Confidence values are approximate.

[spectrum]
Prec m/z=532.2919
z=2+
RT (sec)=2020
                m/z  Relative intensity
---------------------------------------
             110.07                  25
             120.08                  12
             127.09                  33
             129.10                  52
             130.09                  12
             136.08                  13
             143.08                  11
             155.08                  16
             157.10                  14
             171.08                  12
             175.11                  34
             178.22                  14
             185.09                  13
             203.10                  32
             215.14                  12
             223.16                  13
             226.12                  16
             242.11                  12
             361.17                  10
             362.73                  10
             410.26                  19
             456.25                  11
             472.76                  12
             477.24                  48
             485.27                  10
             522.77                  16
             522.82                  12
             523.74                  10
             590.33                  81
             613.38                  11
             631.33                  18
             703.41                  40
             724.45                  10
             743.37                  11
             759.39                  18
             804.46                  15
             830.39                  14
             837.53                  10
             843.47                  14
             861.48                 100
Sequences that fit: {"TTGTIISSQR": "99%"}
Theoretical neutral mass: 1062.5669 Da | Precursor mass error: +2.2 ppm | Share of listed intensity explained: 51% | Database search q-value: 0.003 | Neutral mass: 1062.569 Da | Order not shown by the fragments: S7-R10
Fragment matches: 861.48 is y(8), 590.33 is y(5), 477.24 is y(4), 703.41 is y(6), 175.11 is a(2), 203.10 is b(2), 804.46 is y(7), 843.47 is y(8)-H2O, 185.09 is b(2)-H2O, 215.14 is internal-TI, 472.76 is y(9)-H2O++, 242.11 is b(3)-H2O, 456.25 is b(5)-H2O, 361.17 is b(4)

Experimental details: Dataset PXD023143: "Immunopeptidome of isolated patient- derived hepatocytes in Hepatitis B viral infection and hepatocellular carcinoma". Species sampled: Homo sapiens. The sample: extract: HLA-I bound peptides (immunoprecipitation). Proteolytic digestion was not part of the sample preparation. Tandem mass spectra were obtained on Orbitrap Fusion Lumos by means of HCD fragmentation.